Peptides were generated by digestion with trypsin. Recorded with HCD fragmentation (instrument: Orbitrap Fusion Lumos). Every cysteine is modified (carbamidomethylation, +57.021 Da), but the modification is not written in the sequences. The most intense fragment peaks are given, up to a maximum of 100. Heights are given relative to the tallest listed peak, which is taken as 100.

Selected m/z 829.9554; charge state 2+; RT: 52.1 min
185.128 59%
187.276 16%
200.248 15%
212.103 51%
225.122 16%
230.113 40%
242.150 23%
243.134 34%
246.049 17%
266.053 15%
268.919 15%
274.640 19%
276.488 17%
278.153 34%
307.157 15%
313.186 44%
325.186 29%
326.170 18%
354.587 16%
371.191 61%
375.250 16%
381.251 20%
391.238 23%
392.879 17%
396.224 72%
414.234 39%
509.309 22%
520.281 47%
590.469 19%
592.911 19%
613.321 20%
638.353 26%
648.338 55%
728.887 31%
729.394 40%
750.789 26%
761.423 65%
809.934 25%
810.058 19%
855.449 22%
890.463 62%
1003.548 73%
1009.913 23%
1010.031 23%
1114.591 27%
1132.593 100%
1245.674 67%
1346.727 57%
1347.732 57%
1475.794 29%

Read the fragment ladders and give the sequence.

For precursor m/z 829.9554 and charge 2+: neutral mass 1657.896 Da.

Here is the y series, read from the C-terminus and starting from water plus a proton (19.018):
y2 278.153: +259.135 = maybe K + M; order not shown
y3 391.238: +113.085 = L/I
y4 520.281: +129.043 = E
y5 648.338: +128.057 = Q
y6 761.423: +113.085 = L/I
y7 890.463: +129.040 = E
y8 1003.548: +113.085 = L/I
y9 1132.593: +129.045 = E
y10 1245.674: +113.081 = L/I
y11 1346.727: +101.053 = T
MH+ minus the last y ion: 312.18 = a gap of unknown composition

We read the b series from the N-terminus, starting from a proton (1.007):
b2 185.128: +184.121 = maybe A + L/I; order not shown
b3 313.186: +128.058 = Q
b4 414.234: +101.048 = T

The steps fix <184.121>QTLELELQEL<259.135>, where a mass stands for residues that they leave open. Each L may be isoleucine.

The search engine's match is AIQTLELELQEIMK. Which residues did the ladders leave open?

184.121: AI, 184.121 by calculation
259.135: MK, 259.135 by calculation
The peptide's calculated mass is 1657.896 Da.

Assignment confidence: 0.99
Labelled peaks:
185.128 → b2
212.103 → int. QT-18
225.122 → int. LE-18
230.113 → int. QT
242.150 → int. IQ
243.134 → int. LE
278.153 → y2
313.186 → b3
371.191 → int. ELQ
391.238 → y3
396.224 → b4-18
414.234 → b4
509.309 → b5-18
520.281 → y4
638.353 → b6-18
648.338 → y5
728.887 → y12-18^2
729.394 → y12-18^2+i
761.423 → y6
890.463 → y7
1003.548 → y8
1114.591 → y9-18
1132.593 → y9
1245.674 → y10
1346.727 → y11
1347.732 → y11+i